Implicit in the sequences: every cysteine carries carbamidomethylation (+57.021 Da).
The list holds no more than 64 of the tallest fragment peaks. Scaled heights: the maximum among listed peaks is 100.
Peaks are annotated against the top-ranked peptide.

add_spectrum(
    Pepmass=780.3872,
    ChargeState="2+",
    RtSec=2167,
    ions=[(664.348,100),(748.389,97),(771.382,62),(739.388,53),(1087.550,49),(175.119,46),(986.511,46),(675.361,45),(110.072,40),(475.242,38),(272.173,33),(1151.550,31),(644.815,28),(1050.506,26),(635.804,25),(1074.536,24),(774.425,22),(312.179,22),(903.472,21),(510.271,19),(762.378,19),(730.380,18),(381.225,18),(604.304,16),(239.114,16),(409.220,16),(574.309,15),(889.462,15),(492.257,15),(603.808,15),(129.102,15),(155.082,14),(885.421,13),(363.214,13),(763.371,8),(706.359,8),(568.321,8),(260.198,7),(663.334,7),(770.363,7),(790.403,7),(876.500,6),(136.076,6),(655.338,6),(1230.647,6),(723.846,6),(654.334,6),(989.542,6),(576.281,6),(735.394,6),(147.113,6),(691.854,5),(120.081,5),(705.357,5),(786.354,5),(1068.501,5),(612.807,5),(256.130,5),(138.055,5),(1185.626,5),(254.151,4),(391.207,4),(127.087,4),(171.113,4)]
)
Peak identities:
748.389 → precursor-CH4SO++
771.382 → precursor-H2O++
1087.550 → y9-CH4SO+
175.119 → y1+
986.511 → y8-CH4SO+
675.361 → y5+
110.072 → Imm-H
475.242 → y3+
1151.550 → y9+
644.815 → y10++
1050.506 → y8+
635.804 → y10-H2O++
774.425 → y6+
312.179 → y2+
903.472 → y7+
510.271 → b5+
381.225 → a4+
239.114 → internal TH
409.220 → b4+
574.309 → y4+
492.257 → b5-H2O+
885.421 → b8+
136.076 → Imm-Y
723.846 → y12++
576.281 → y9++
786.354 → b7+
612.807 → y10-CH4SO++
254.151 → b3-H2O+
391.207 → b4-H2O+
171.113 → b2+
Proposed peptide: LGTHTM[Oxidation]EVTVYHR, firm, 99%
PTMs: oxidation on M6; Monoisotopic mass: 1558.7562 Da; Precursor error: +2.3 ppm; Matched intensity: 62%; Organism: Homo sapiens; Neutral mass: 1558.760 Da; Order taken from the database: none

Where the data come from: Taxonomy: Homo sapiens. Acquired with HCD fragmentation.